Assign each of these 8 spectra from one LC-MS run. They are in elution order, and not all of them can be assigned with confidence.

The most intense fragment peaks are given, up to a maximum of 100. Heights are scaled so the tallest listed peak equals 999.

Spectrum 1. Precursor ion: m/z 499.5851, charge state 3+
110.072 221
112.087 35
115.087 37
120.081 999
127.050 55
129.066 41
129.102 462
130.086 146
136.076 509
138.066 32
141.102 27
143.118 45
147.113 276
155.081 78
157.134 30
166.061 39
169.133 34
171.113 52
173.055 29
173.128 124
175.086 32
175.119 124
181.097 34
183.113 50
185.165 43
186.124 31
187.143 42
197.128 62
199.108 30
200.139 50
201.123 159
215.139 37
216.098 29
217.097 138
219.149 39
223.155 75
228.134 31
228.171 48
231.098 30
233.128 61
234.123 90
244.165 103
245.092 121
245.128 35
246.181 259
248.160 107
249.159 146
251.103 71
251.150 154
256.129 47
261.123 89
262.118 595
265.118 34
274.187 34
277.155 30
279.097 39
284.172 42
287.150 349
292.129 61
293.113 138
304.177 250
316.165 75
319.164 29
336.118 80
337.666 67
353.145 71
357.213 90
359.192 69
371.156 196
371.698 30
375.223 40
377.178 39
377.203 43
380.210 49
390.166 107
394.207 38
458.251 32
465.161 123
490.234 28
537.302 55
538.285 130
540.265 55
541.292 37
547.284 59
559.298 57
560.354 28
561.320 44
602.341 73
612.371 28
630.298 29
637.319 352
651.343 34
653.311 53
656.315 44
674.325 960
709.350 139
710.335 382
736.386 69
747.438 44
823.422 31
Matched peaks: 147.113 y1 +K; 246.181 y2 +V; 375.223 y3 +Q[Deamidated]; 538.285 y4 +Y; 653.311 y5 +D; 710.335 y6 +G; 823.422 y7 +I; 304.177 b2 +FR; 458.251 b4 +PG; 559.298 b5 +T; 674.325 b6 +D; 337.666 b6++; 394.207 b7++ +I; 129.102 y1-H2O; 130.086 y1-NH3; 228.171 y2-H2O; 357.213 y3-H2O; 287.150 b2-NH3; 541.292 b5-H2O; 656.315 b6-H2O; 143.118 int(IG-CO); 155.081 int(PG); 171.113 int(IG); 173.055 int(GD); 251.103 int(DY-CO); 256.129 int(PGT); 265.118 int(YQ[Deamidated]-CO); 279.097 int(DY); 293.113 int(YQ[Deamidated]); 336.118 int(GDY); 371.156 int(PGTD); 465.161 int(GDYQ[Deamidated]); 112.087 R-NH3 immonium; 120.081 F immonium; 136.076 Y immonium
Best match: FRPGTDIGDYQ[Deamidated]VK
Chance of being right: 0.99

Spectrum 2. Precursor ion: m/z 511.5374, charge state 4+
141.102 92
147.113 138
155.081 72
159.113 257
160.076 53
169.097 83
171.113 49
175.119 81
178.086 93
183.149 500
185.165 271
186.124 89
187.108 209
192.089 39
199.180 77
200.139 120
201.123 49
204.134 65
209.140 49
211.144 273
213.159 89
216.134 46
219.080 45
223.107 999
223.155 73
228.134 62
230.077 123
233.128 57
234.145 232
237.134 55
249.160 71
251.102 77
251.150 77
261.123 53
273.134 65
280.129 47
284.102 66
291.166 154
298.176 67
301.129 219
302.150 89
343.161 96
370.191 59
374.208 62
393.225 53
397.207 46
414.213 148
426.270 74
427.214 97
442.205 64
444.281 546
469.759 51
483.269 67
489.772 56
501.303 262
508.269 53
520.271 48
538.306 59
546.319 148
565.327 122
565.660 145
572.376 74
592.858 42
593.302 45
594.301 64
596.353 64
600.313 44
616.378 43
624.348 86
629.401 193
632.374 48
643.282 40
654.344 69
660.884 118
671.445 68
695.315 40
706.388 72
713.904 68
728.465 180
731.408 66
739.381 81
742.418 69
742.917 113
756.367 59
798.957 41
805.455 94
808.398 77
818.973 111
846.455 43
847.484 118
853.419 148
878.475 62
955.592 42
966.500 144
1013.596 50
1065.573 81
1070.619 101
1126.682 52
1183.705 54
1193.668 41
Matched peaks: 147.113 y1 +K; 234.145 y2 +S; 444.281 y4 +PI; 629.401 y5 +K[Carbamidomethyl]; 728.465 y6 +V; 955.592 y8 +NI; 1070.619 y9 +D; 1183.705 y10 +I; 660.884 y11++ +H; 742.418 y12++ +Y; 798.957 y13++ +I; 847.484 y14++ +P; 565.327 y14+++; 187.108 b2 +VS; 216.134 y2-H2O; 426.270 y4-H2O; 169.097 b2-H2O; 159.113 a2; 298.176 int(PIS); 343.161 int(IDN); 374.208 int(YPI); 414.213 int(IYH); 624.348 int(PIYHI); 739.381 int(PIYHID); 565.660 y14+++ M+1; 742.917 y12++ M+1
Best match: VSYPIYHIDNIVK[Carbamidomethyl]PISK
Chance of being right: 0.70

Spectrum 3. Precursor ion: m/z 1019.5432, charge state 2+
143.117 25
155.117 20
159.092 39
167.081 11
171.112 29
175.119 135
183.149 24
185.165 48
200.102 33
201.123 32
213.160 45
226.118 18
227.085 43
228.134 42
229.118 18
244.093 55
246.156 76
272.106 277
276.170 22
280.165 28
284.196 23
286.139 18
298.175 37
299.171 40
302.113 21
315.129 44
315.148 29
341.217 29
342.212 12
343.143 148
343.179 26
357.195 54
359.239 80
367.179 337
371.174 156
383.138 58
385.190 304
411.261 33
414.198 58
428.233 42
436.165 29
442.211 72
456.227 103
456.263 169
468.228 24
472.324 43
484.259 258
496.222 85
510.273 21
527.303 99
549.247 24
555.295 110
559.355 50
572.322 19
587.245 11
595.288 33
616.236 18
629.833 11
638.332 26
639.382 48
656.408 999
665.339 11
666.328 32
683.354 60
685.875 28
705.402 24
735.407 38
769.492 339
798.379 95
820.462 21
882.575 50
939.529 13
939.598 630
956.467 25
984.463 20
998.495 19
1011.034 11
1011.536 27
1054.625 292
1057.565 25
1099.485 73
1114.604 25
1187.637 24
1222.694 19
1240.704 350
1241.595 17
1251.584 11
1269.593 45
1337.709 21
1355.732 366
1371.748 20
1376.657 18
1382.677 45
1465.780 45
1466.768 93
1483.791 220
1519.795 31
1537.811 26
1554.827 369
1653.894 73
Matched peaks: 175.119 y1 +R; 246.156 y2 +A; 359.239 y3 +L; 472.324 y4 +L; 559.355 y5 +S; 656.408 y6 +P; 769.492 y7 +I; 882.575 y8 +I; 939.598 y9 +G; 1054.625 y10 +D; 1240.704 y11 +W; 1355.732 y12 +D; 1483.791 y13 +Q; 1554.827 y14 +A; 1653.894 y15 +V; 272.106 b2 +C[Pyro-carbamidomethyl]K; 385.190 b3 +I; 484.259 b4 +V; 555.295 b5 +A; 683.354 b6 +Q; 798.379 b7 +D; 984.463 b8 +W; 1099.485 b9 +D; 1269.593 b11 +GI; 1382.677 b12 +I; 342.212 y3-NH3; 639.382 y6-NH3; 1222.694 y11-H2O; 1337.709 y12-H2O; 1465.780 y13-H2O; 1466.768 y13-NH3; 1537.811 y14-NH3; 939.529 y17-NH3++; 367.179 b3-H2O; 665.339 b6-H2O; 666.328 b6-NH3; 1251.584 b11-H2O; 357.195 a3; 456.263 a4; 527.303 a5; 956.467 a8; 1241.595 a11; 1011.034 p-NH3++; 143.117 int(VA-CO); 171.112 int(VA); 185.165 int(IV-CO); 200.102 int(AQ); 201.123 int(SL); 213.160 int(IV); 244.093 int(QD); 280.165 int(IPS-H2O); 284.196 int(IVA); 286.139 int(DGI); 298.175 int(IPS); 299.171 int(VAQ); 302.113 int(DW); 315.129 int(AQD); 411.261 int(IIPS); 414.198 int(VAQD); 159.092 W immonium; 1011.536 p-NH3++ M+1
Best match: C[Pyro-carbamidomethyl]KIVAQDWDGIIPSLLAR
Chance of being right: 0.75

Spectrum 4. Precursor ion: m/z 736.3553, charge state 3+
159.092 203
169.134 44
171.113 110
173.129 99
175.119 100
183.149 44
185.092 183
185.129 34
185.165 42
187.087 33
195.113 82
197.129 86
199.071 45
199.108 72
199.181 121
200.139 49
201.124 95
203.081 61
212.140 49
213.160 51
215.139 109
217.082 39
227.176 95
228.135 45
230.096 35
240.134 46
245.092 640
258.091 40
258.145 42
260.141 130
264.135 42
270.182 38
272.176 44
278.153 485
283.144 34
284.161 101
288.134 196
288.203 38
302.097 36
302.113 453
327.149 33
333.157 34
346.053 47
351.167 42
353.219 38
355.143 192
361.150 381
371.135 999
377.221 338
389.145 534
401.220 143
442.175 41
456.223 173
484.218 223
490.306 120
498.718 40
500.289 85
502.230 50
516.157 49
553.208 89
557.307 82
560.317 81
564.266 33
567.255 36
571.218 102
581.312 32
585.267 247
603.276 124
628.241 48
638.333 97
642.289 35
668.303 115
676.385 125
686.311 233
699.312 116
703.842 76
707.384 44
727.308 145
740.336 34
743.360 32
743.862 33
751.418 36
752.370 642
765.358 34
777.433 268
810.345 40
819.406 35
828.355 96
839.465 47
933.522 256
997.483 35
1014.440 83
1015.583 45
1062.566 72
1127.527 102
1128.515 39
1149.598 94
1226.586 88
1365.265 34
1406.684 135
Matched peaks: 278.153 y2 +MK; 377.221 y3 +V; 490.306 y4 +L; 676.385 y5 +W; 777.433 y6 +T; 933.522 y8 +GV; 1062.566 y9 +E; 1149.598 y10 +S; 1406.684 y12 +PC[Carbamidomethyl]; 703.842 y12++; 752.370 y13++ +P; 245.092 b2 +FN[Ammonia-loss]; 302.113 b3 +G; 389.145 b4 +S; 502.230 b5 +L; 603.276 b6 +T; 260.141 y2-H2O; 743.360 y13-H2O++; 743.862 y13-NH3++; 371.135 b4-H2O; 484.218 b5-H2O; 585.267 b6-H2O; 686.311 b7-H2O; 361.150 a4; 171.113 int(TP-CO); 173.129 int(SL-CO); 185.165 int(LV-CO); 195.113 int(PP); 197.129 int(LT-H2O); 199.071 int(SE-H2O); 199.108 int(TP); 201.124 int(SL); 213.160 int(LV); 215.139 int(LT); 217.082 int(SE); 230.096 int(PC[Carbamidomethyl]-CO); 240.134 int(GSL-H2O); 258.091 int(PC[Carbamidomethyl]); 258.145 int(GSL); 288.134 int(TW); 355.143 int(PPC[Carbamidomethyl]); 401.220 int(TWL); 442.175 int(PPC[Carbamidomethyl]S); 500.289 int(VTWL); 571.218 int(PPC[Carbamidomethyl]SE); 628.241 int(PPC[Carbamidomethyl]SEG); 159.092 W immonium
Best match: FN[Ammonia-loss]GSLTTPPC[Carbamidomethyl]SEGVTWLVMK
Chance of being right: 0.75

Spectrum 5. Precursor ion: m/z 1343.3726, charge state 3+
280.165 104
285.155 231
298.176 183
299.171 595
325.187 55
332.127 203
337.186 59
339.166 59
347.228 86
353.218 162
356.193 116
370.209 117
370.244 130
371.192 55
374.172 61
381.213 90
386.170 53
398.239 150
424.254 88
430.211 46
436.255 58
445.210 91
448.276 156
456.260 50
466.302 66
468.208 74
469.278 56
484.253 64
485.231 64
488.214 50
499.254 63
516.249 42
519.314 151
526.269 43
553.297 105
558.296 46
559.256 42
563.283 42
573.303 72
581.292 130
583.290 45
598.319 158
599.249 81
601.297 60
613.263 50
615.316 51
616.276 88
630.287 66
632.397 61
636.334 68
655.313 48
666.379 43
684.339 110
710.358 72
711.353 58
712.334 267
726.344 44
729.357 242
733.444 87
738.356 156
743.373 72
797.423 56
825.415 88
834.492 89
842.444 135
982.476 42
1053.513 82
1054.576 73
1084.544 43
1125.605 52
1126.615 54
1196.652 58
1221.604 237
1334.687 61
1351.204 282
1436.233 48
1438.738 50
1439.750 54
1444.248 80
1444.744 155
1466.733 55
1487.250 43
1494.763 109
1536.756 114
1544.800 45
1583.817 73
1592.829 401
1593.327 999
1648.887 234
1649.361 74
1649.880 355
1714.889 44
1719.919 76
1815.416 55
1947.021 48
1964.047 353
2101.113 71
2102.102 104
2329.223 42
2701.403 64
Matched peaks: 347.228 y3 +SLK; 448.276 y4 +T; 519.314 y5 +A; 632.397 y6 +L; 733.444 y7 +T; 834.492 y8 +T; 1054.576 y10 +GY; 1125.605 y11 +A; 1196.652 y12 +A; 1648.887 y16; 1719.919 y17 +A; 1964.047 y19 +PF; 2101.113 y20 +H; 2701.403 y26; 1351.204 y26++; 1444.248 y27++ +W; 1494.763 y28++ +T; 1592.829 y30++ +PV; 1649.361 y31++ +L; 1714.889 y32++ +M; 299.171 b3 +LNA; 398.239 b4 +V; 469.278 b5 +A; 598.319 b6 +E; 729.357 b7 +M; 842.444 b8 +L; 1947.021 y19-NH3; 1583.817 y30-H2O++; 381.213 b4-NH3; 581.292 b6-NH3; 711.353 b7-H2O; 712.334 b7-NH3; 825.415 b8-NH3; 370.244 a4; 280.165 int(PVT-H2O); 285.155 int(NAV); 298.176 int(PVT); 325.187 int(PLN); 332.127 int(AEM); 356.193 int(LNQ); 371.192 int(AVAE); 374.172 int(EML); 445.210 int(AEML); 484.253 int(PVTW); 488.214 int(PEFGG); 601.297 int(PEFGGI); 1126.615 y11 M+1; 1444.744 y27++ M+1; 1593.327 y30++ M+1; 1649.880 y16 M+1; 2102.102 y20 M+1
Best match: LNAVAEMLPVTWPEFGGIHPFAPLNQAAGYTTLATSLK picked at isotope +2
Chance of being right: 0.99

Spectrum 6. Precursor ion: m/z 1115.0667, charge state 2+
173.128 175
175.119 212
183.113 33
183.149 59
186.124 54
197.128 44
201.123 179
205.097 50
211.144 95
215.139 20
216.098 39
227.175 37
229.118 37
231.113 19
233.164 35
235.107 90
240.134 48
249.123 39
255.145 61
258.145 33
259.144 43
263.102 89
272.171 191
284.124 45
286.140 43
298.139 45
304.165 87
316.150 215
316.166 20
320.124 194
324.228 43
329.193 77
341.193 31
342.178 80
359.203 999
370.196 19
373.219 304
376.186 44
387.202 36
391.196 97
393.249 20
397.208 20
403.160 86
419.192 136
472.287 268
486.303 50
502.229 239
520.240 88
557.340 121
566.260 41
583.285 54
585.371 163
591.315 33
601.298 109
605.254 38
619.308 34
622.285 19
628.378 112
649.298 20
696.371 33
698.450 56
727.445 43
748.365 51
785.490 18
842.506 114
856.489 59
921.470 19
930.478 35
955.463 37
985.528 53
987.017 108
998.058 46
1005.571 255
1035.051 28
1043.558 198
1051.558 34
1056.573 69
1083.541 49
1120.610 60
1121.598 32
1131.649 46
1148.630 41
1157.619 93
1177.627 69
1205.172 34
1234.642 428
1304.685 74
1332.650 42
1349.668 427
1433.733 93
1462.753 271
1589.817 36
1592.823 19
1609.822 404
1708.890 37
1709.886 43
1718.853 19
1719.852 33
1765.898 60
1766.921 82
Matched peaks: 175.119 y1 +R; 359.203 y3 +PS; 472.287 y4 +L; 585.371 y5 +L; 698.450 y6 +I; 785.490 y7 +S; 842.506 y8 +G; 1005.571 y9 +Y; 1177.627 y11 +GD; 1234.642 y12 +G; 1349.668 y13 +D; 1462.753 y14 +L; 1609.822 y15 +F; 1708.890 y16 +V; 1765.898 y17 +G; 201.123 b2 +TV; 316.150 b3 +D; 520.240 b5 +FG; 619.308 b6 +V; 341.193 y3-H2O; 342.178 y3-NH3; 1332.650 y13-NH3; 183.113 b2-H2O; 298.139 b3-H2O; 502.229 b5-H2O; 601.298 b6-H2O; 748.365 b7-H2O; 173.128 a2; 591.315 a6; 183.149 int(LP-CO); 205.097 int(FG); 211.144 int(LP); 227.175 int(IL); 229.118 int(LD); 235.107 int(DF-CO); 240.134 int(GSI-H2O); 258.145 int(GSI); 263.102 int(DF); 286.140 int(LDG); 304.165 int(FGV); 320.124 int(DFG); 324.228 int(LLP); 376.186 int(FLD); 419.192 int(VDFG); 1709.886 y16 M+1
Best match: TVDFGVFLDGGDYGSILLPSR picked at isotope +1
Chance of being right: 0.98

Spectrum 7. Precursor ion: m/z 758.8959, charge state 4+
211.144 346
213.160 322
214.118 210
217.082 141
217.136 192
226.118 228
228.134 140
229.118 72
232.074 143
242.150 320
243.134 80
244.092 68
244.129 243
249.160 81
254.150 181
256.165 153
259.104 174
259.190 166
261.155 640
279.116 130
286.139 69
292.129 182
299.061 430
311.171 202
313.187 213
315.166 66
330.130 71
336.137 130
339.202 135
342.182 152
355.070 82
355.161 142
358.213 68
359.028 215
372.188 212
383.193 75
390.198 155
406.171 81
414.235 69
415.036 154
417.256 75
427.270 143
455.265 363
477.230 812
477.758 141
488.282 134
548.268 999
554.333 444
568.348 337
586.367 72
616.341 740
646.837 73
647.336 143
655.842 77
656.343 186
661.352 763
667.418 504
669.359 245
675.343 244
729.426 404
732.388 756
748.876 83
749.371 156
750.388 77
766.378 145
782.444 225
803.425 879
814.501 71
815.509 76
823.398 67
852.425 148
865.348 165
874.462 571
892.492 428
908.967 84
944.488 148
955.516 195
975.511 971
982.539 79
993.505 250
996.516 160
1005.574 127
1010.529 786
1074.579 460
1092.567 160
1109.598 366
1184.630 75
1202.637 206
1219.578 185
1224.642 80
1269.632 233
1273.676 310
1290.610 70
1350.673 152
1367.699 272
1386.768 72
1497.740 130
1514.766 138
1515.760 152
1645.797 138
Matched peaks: 261.155 y2 +NK; 390.198 y3 +E; 477.230 y4 +S; 548.268 y5 +A; 661.352 y6 +L; 732.388 y7 +A; 803.425 y8 +A; 874.462 y9 +A; 975.511 y10 +T; 1074.579 y11 +V; 1202.637 y12 +Q; 1273.676 y13 +A; 1386.768 y14 +I; 211.144 b2 +LP; 455.265 b4 +PF; 568.348 b5 +L; 667.418 b6 +V; 782.444 b7 +D; 1010.529 b10 +NGG; 1109.598 b11 +V; 1367.699 b14 +NSG; 1514.766 b15 +F; 1645.797 b16 +M; 244.129 y2-NH3; 372.188 y3-H2O; 1184.630 y12-H2O; 993.505 b10-NH3; 1092.567 b11-NH3; 1350.673 b14-NH3; 1497.740 b15-NH3; 427.270 a4; 982.539 a10; 213.160 int(LV); 214.118 int(VN); 217.082 int(SE); 228.134 int(QV); 244.092 int(EN); 256.165 int(AAL); 259.104 int(NSG); 279.116 int(FM); 292.129 int(SGF); 313.187 int(IAQ); 315.166 int(TAAA); 336.137 int(GFM); 342.182 int(PPF); 358.213 int(PFL); 406.171 int(NSGF); 554.333 int(PPFLV); 669.359 int(PPFLVD); 1515.760 b15 M+1
Best match: LPPFLVDNGGVNSGFMIAQVTAAALASENK picked at isotope +1
Chance of being right: 0.99

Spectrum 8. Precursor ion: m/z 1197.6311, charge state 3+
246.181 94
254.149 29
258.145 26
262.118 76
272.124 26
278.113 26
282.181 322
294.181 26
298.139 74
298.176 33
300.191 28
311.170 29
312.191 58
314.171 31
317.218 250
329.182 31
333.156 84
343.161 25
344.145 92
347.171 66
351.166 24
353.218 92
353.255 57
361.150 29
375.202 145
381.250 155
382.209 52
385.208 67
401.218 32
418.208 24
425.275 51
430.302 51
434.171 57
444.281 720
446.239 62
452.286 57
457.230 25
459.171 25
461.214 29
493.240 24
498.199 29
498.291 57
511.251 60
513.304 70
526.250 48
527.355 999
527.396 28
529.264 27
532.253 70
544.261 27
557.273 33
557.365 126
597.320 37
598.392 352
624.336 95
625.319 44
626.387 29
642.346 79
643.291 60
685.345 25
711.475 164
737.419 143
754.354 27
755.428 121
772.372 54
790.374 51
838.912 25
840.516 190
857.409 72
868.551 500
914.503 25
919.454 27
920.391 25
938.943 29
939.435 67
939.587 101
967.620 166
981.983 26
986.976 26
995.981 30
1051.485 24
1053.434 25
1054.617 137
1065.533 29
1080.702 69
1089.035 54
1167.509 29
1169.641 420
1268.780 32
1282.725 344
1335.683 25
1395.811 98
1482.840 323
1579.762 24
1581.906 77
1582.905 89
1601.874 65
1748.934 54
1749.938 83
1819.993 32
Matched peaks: 246.181 y2 +VK; 317.218 y3 +A; 430.302 y4 +I; 527.355 y5 +P; 598.392 y6 +A; 711.475 y7 +L; 840.516 y8 +E; 939.587 y9 +V; 1054.617 y10 +D; 1169.641 y11 +D; 1282.725 y12 +L; 1395.811 y13 +L; 1482.840 y14 +S; 1581.906 y15 +V; 258.145 b2 +EK; 329.182 b3 +A; 529.264 b5 +AE; 642.346 b6 +L; 755.428 b7 +L; 790.374 b15++; 300.191 y3-NH3; 311.170 b3-H2O; 382.209 b4-H2O; 511.251 b5-H2O; 624.336 b6-H2O; 625.319 b6-NH3; 737.419 b7-H2O; 938.943 b18-H2O++; 939.435 b18-NH3++; 995.981 b19-NH3++; 1089.035 b21-NH3++; 272.124 int(AAE); 278.113 int(YN); 282.181 int(LAP); 314.171 int(AEL); 343.161 int(NID); 344.145 int(LDD); 353.218 int(APIA); 381.250 int(PIAV); 385.208 int(AAEL); 434.171 int(GTM[Oxidation]Q); 457.230 int(LLDD); 459.171 int(DDVE); 1582.905 y15 M+1
Best match: EKAAELLGTM[Oxidation]QGGYNIDSLVSLLDDVELAPIAVK picked at isotope +2
Chance of being right: 0.99

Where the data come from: The analysed material came from Aliivibrio salmonicida LFI1238. The study tests whether the fish pathogen Aliivibrio salmonicida LFI1238 can degrade and use chitin despite gene decay in its chitinolytic pathway. Proteomics was done on cultures grown on beta-chitin as the sole carbon source, split into supernatant, cell pellet and substrate-bound fractions, to detect the chitinase and lytic polysaccharide monooxygenases. Sample conditions: strain: LFI1238; medium: minimal medium with 1% beta-chitin as sole carbon source; time: mid-exponential phase. The protease used was trypsin. Acquisition: HCD on Q Exactive.